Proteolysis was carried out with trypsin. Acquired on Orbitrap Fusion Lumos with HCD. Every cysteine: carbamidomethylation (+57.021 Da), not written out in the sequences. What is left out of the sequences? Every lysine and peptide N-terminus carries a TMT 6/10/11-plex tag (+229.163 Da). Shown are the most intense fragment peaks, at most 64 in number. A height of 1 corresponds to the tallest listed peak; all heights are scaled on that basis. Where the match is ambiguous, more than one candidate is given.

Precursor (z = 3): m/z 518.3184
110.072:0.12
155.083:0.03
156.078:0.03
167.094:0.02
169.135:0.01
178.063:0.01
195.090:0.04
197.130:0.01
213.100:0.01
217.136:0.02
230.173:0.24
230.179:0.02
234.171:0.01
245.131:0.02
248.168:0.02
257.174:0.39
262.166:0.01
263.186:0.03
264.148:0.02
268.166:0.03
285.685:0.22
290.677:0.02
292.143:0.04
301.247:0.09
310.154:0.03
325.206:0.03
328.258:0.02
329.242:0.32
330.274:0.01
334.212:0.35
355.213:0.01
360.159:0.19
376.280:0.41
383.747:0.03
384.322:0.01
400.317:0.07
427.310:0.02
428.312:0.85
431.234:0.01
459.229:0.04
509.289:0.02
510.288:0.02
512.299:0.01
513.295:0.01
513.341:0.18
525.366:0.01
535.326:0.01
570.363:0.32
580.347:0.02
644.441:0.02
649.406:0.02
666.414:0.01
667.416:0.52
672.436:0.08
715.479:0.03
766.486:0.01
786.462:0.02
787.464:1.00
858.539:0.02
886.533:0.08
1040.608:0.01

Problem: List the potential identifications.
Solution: VVPFDVPGHK (firm)

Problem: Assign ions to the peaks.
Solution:
  110.072 immonium H
  155.083 int(PG)
  167.094 int(GH-CO)
  169.135 int(VP-CO)
  195.090 int(GH)
  197.130 int(VP)
  217.136 int(PF-CO)
  230.173 whole tag
  245.131 int(PF)
  257.174 y2 2+
  285.685 y3 2+
  292.143 int(PGH)
  301.247 a1
  329.242 b1
  334.212 y4 2+
  360.159 int(PFD)
  376.280 y1
  383.747 y5 2+
  400.317 a2
  428.312 b2
  459.229 int(VPFD)
  513.341 y2
  525.366 b3
  570.363 y3
  644.441 a4
  649.406 y4-H2O
  667.416 y4
  672.436 b4
  766.486 y5
  787.464 b5
  858.539 a6
  886.533 b6
  1040.608 b8

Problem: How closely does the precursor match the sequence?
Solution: The calculated value is m/z 518.3132, and the resulting error is +10.0 ppm.

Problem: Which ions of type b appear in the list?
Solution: b1, b2, b3, b4, b5, b6 and b8.

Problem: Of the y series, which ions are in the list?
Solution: y1, y2, y3, y4 and y5.

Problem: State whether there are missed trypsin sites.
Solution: None.